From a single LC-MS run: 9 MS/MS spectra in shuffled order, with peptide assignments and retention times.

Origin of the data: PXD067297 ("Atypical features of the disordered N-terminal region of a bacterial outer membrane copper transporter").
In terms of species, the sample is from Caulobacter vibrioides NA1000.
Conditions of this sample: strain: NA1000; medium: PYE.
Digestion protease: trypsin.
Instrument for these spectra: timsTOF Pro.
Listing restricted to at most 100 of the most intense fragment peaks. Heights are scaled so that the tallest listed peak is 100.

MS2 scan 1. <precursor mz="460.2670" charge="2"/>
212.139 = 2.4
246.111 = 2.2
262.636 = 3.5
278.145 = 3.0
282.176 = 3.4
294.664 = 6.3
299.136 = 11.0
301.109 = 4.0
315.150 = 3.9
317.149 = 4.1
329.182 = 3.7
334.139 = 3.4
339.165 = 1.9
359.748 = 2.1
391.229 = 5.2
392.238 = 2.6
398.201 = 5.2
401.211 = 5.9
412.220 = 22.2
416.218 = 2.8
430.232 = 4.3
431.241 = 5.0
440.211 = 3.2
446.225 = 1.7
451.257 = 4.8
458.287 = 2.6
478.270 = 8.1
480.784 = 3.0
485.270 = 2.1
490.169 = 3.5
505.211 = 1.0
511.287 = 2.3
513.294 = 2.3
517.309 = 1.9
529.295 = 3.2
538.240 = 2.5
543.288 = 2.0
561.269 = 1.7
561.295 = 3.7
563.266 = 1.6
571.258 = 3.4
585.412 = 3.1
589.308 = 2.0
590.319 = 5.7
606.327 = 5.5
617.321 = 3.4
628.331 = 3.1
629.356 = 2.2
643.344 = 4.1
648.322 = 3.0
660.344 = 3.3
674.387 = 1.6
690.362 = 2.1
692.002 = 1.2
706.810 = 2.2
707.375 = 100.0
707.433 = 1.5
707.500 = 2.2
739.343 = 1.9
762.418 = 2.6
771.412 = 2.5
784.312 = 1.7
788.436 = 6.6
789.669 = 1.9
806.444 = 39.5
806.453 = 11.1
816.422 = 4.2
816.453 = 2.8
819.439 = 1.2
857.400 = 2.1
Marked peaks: 478.270 (y4), 606.327 (y5), 707.375 (y6), 806.444 (y7), 529.295 (b5), 294.664 (y5-H2O^2), 788.436 (y7-H2O), 511.287 (b5-H2O), 329.182 (VTQ internal), 430.232 (TQSI internal)
Peptide: IVTQSIMK [very high, 99%]
RT (min): 23.0

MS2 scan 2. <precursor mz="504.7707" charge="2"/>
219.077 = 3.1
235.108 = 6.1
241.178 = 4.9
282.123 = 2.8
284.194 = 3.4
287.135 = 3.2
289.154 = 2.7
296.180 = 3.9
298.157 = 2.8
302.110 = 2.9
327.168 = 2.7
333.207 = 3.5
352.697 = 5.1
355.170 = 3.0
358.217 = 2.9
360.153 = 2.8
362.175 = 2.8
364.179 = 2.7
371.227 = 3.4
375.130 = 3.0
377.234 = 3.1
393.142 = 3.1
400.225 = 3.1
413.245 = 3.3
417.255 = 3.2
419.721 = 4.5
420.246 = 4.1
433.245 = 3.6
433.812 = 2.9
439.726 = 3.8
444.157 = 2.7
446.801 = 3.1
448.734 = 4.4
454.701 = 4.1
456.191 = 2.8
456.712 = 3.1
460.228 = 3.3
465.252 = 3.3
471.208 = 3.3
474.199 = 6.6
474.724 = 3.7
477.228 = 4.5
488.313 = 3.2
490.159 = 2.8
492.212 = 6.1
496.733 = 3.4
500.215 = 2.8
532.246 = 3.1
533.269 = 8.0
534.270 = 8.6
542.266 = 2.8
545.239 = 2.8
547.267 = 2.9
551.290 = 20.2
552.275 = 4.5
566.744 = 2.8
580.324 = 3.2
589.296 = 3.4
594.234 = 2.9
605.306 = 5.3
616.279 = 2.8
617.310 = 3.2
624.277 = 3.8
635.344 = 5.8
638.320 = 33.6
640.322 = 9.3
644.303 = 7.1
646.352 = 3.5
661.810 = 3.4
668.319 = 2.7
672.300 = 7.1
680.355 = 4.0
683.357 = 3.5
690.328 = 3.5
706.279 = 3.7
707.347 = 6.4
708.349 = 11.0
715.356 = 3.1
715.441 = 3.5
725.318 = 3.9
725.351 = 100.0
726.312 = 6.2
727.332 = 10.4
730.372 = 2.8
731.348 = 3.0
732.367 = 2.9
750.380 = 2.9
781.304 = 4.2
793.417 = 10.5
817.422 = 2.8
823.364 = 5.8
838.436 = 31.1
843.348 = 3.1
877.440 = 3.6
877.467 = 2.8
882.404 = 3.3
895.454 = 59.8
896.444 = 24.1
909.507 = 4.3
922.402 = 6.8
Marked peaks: 333.207 (y3), 420.246 (y4), 551.290 (y5), 638.320 (y6), 725.351 (y7), 838.436 (y8), 419.721 (y8^2), 895.454 (y9), 284.194 (b3), 371.227 (b4), 589.296 (b6), 533.269 (y5-H2O), 534.270 (y5-NH3), 707.347 (y7-H2O), 877.440 (y9-H2O), 439.726 (y9-NH3^2), 393.142 (SSMS internal)
Peptide: LGLSSMSVSK [very high, 99%]
RT (min): 28.8

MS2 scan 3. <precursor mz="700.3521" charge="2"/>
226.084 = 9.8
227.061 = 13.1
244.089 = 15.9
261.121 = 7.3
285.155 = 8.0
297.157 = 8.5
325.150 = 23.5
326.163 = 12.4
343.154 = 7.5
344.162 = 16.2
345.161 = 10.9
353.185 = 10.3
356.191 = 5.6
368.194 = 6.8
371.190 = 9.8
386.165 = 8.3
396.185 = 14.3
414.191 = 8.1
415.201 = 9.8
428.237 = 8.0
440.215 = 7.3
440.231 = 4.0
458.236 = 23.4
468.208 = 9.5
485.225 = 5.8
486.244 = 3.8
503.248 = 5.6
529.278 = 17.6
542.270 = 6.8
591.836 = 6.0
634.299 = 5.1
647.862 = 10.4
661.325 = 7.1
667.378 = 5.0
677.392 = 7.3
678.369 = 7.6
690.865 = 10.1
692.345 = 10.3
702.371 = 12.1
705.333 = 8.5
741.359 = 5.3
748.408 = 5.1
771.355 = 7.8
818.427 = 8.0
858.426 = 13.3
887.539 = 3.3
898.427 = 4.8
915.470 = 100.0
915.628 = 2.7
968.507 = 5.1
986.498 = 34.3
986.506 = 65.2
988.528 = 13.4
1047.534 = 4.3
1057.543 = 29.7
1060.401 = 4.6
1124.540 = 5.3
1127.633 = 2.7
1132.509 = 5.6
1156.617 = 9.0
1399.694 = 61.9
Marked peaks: 542.270 (y4), 705.333 (y5), 818.427 (y6), 915.470 (y7), 458.236 (y7^2), 986.506 (y8), 1057.543 (y9), 529.278 (y9^2), 1156.617 (y10), 244.089 (b2), 343.154 (b3), 414.191 (b4), 858.426 (b8), 1124.540 (b10), 898.427 (y7-NH3), 968.507 (y8-H2O), 226.084 (b2-H2O), 325.150 (b3-H2O), 396.185 (b4-H2O), 468.208 (b5-NH3), 1399.694 (precursor), 285.155 (NVA internal), 356.191 (NVAA internal), 503.248 (PLYE internal), 741.359 (PLYEHT internal)
Peptide: ENVAAPLYEHTR [very high, 99%]
RT (min): 22.9

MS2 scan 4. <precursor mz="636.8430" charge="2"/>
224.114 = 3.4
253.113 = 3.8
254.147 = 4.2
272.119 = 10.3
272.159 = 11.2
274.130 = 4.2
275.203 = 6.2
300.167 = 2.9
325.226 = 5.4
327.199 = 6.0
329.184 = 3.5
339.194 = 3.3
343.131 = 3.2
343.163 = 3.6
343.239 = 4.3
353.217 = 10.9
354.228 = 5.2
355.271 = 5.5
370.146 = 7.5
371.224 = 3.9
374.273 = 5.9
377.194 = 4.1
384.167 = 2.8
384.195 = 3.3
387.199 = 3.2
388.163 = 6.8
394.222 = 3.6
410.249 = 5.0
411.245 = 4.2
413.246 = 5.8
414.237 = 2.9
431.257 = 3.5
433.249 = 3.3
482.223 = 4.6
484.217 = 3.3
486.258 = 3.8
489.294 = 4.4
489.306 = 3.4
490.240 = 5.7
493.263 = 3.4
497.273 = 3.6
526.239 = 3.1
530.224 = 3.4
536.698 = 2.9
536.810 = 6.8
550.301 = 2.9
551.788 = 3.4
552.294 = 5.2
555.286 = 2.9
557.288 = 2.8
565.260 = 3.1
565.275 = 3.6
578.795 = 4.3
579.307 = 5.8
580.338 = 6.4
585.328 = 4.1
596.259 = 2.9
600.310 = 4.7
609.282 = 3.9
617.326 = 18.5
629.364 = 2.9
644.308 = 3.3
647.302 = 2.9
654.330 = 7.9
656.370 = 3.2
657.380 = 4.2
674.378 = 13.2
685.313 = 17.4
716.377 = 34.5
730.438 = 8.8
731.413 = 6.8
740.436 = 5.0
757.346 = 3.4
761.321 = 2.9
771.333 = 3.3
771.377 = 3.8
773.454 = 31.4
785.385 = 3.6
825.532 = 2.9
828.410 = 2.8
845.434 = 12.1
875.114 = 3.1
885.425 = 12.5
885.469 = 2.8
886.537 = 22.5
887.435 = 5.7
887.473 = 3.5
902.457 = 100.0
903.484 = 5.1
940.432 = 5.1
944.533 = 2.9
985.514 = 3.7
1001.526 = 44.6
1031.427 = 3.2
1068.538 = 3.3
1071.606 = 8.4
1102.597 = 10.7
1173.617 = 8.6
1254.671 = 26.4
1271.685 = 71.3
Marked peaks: 431.257 (y4), 617.326 (y6), 845.434 (y8), 902.457 (y9), 1001.526 (y10), 551.788 (y11^2), 1173.617 (y12), 272.159 (b3), 371.224 (b4), 656.370 (b7), 771.377 (b8), 413.246 (y4-H2O), 414.237 (y4-NH3), 600.310 (y6-NH3), 828.410 (y8-NH3), 885.425 (y9-NH3), 578.795 (y12-NH3^2), 254.147 (b3-H2O), 353.217 (b4-H2O)
Peptide: VATVGDIDANVAK [very high, 99%]
Further peaks fit a co-eluting peptide: NSWLVNADVKK/2 at m/z 637.35, with 374.273 (y3), 388.163 (b3), 674.378 (y6), 773.454 (y7), 886.537 (y8)
RT (min): 26.9

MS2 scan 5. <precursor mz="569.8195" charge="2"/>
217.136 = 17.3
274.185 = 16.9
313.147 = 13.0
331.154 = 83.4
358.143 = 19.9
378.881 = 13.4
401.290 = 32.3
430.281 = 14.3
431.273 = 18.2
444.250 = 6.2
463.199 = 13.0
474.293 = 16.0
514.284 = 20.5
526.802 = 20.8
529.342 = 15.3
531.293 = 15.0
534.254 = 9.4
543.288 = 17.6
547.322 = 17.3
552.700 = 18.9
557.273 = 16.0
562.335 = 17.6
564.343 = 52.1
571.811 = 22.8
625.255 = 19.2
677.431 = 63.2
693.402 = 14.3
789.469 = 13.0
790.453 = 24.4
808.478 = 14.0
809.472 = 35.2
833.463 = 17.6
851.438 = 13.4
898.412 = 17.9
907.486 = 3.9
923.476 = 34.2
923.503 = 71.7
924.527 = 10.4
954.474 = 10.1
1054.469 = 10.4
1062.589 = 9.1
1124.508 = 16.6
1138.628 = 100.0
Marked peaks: 401.290 (y3), 564.343 (y4), 677.431 (y5), 808.478 (y6), 923.503 (y7), 851.438 (b7), 547.322 (y4-NH3), 313.147 (b3-H2O), 557.273 (b5-H2O), 1138.628 (precursor)
Peptide: SKDMLYLLR [very high, 99%]
RT (min): 36.4

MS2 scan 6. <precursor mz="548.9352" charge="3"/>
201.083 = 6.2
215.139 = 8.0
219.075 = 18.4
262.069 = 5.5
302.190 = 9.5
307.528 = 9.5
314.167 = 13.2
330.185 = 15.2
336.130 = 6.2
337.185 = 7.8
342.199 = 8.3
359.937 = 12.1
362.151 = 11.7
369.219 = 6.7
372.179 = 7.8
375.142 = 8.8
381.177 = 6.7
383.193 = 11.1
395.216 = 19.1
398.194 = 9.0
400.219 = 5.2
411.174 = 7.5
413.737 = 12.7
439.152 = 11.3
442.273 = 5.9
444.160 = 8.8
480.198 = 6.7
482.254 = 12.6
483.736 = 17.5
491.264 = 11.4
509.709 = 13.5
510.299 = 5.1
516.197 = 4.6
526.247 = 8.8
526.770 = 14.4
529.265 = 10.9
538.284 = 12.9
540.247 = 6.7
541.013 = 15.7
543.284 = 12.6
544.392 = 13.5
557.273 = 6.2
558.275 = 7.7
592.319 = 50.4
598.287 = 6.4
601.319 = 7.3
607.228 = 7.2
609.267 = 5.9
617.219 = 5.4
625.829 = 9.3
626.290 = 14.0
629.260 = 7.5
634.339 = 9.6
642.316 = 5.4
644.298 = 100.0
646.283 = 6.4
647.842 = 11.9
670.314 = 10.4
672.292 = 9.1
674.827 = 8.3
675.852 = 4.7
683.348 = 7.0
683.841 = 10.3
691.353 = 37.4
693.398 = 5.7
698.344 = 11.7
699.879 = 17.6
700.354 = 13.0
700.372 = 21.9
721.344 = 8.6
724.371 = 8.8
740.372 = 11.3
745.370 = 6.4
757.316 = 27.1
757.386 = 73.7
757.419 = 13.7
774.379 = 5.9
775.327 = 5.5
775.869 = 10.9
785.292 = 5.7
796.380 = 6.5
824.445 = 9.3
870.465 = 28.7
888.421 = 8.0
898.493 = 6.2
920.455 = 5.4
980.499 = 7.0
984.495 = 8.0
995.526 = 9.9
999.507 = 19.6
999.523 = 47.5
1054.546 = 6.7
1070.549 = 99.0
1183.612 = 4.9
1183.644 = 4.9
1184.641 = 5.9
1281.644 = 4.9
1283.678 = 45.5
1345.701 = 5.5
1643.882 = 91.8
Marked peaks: 557.273 (y5), 644.298 (y6), 757.386 (y7), 870.465 (y8), 999.507 (y9), 1070.549 (y10), 1183.644 (y11), 592.319 (y11^2), 646.283 (b6), 775.327 (b7), 888.421 (b8), 721.344 (b13^2), 540.247 (y5-NH3), 626.290 (y6-H2O), 526.770 (y10-H2O^2), 634.339 (y12-NH3^2), 691.353 (y13-NH3^2), 444.160 (b4-H2O), 629.260 (b6-NH3), 757.316 (b7-H2O), 219.075 (a2), 400.219 (NTLA internal), 1184.641 (y11 iso1)
Peptide: DMNTLAEILSSEHGK [very high, 99%]
RT (min): 43.7

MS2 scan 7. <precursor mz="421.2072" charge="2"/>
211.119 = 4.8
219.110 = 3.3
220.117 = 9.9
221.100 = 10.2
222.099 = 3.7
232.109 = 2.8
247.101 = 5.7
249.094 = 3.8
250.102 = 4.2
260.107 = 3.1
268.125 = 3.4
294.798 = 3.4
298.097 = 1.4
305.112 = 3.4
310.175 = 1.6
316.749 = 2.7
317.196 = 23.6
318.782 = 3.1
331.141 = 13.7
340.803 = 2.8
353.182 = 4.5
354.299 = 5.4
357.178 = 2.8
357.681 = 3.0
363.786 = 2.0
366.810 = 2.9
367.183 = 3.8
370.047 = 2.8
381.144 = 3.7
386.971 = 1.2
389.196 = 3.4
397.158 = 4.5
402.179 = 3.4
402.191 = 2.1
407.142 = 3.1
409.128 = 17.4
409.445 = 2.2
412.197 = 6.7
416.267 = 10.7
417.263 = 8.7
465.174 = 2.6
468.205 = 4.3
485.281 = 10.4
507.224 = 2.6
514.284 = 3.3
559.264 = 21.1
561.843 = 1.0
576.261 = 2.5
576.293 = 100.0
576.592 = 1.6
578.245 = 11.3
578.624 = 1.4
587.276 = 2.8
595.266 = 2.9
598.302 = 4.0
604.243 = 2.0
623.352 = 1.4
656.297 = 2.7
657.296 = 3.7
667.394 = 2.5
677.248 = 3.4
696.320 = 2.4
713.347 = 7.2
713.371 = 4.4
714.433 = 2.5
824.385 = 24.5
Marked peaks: 317.196 (y3), 416.267 (y4), 576.293 (y5), 713.347 (y6), 357.178 (y6^2), 559.264 (y5-NH3), 696.320 (y6-NH3), 249.094 (b2-NH3), 409.128 (b3-NH3), 578.245 (b5-H2O), 412.197 (precursor-H2O^2), 260.107 (C[Carbamidomethyl]V internal), 298.097 (HC[Carbamidomethyl] internal), 402.179 (C[Carbamidomethyl]VAA internal), 468.205 (HC[Carbamidomethyl]VA internal)
Peptide: QHC[Carbamidomethyl]VAAR [high, 95%]
RT (min): 5.5

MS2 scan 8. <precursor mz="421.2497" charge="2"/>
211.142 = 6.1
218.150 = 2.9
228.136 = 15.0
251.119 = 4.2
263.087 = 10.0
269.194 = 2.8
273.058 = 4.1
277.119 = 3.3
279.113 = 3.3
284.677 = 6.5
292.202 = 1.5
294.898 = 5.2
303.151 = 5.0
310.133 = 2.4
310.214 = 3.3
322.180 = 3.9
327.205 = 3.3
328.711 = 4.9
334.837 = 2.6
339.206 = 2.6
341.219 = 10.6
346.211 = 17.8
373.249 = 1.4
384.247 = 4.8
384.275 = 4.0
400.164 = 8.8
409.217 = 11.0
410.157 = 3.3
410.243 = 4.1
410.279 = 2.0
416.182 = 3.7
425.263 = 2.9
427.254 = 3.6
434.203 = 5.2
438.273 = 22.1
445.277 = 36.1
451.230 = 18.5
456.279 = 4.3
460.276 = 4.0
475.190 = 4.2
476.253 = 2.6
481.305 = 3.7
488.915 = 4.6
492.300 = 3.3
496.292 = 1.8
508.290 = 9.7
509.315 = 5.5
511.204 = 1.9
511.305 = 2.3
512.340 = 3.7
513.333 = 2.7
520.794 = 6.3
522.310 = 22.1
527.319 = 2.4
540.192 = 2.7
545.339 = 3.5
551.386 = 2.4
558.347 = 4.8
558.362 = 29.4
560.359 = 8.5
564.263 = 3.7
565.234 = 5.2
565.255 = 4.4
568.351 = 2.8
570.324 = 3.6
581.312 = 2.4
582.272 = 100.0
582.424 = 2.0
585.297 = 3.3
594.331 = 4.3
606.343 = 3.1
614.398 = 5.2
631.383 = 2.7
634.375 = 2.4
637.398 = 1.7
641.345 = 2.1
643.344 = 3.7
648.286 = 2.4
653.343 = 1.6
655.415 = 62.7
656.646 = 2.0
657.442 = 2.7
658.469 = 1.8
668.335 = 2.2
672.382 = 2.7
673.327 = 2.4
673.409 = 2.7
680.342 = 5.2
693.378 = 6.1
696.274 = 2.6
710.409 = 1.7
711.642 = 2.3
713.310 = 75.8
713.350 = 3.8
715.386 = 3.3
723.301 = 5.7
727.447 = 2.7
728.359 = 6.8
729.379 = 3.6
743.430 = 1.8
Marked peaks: 218.150 (y2), 346.211 (y3), 445.277 (y4), 558.362 (y5), 655.415 (y6), 496.292 (b4), 606.343 (b5-H2O), 310.214 (PIV internal), 341.219 (IVQ internal), 438.273 (PIVQ internal)
Peptide: WPIVQAK [very high, 98%]
RT (min): 29.5

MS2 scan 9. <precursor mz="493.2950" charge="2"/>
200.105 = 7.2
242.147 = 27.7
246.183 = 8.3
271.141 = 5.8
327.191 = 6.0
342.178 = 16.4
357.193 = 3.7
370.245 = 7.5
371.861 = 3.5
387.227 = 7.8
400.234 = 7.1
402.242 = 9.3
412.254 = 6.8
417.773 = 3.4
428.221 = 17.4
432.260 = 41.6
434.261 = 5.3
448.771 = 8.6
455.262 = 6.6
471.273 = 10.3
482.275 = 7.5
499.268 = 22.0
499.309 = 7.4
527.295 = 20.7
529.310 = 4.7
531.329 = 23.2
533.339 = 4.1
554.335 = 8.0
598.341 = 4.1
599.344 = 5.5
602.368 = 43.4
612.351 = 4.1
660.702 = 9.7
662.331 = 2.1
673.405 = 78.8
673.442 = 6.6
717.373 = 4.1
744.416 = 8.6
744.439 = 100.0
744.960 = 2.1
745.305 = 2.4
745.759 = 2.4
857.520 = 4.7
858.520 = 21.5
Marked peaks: 246.183 (y2), 432.260 (y3), 531.329 (y4), 602.368 (y5), 673.405 (y6), 744.439 (y7), 857.520 (y8), 242.147 (b3), 455.262 (b6), 554.335 (b7), 357.193 (AVW internal)
Peptide: GAIAAAVWVK [very high, 99%]
RT (min): 35.6